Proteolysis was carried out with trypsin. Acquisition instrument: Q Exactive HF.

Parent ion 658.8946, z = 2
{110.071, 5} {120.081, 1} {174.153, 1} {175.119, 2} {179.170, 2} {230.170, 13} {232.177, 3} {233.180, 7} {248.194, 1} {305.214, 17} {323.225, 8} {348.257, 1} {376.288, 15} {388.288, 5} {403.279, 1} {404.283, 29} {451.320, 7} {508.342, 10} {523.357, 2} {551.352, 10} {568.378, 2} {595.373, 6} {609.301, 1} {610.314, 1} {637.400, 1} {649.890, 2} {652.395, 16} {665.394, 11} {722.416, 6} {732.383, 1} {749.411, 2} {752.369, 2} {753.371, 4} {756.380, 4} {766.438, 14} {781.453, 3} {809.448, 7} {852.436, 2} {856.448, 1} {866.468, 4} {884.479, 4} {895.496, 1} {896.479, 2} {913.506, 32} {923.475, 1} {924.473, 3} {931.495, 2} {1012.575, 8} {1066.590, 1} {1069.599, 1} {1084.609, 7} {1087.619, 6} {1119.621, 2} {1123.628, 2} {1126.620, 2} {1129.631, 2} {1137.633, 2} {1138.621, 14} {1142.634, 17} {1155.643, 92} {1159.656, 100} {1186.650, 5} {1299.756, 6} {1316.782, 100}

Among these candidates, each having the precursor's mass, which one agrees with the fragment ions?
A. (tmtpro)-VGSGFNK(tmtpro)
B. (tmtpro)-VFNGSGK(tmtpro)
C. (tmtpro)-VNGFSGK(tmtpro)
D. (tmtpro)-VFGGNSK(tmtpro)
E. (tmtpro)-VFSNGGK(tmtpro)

Answer B: (tmtpro)-VFNGSGK(tmtpro). Matched b and y ion counts: 4 for A, 12 for B, 8 for C, 8 for D and 8 for E.

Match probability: 99%
Annotation:
mz,ion
120.081,imm. F
305.214,intact tag
376.288,a1+
404.283,b1+
451.320,y1+
508.342,y2+
523.357,a2+
551.352,b2+
595.373,y3+
637.400,a3+
649.890,p-H2O++
652.395,y4+
665.394,b3+
722.416,b4+
749.411,y5-NH3+
766.438,y5+
781.453,a5+
809.448,b5+
866.468,b6+
895.496,y6-H2O+
896.479,y6-NH3+
913.506,y6+
1316.782,p+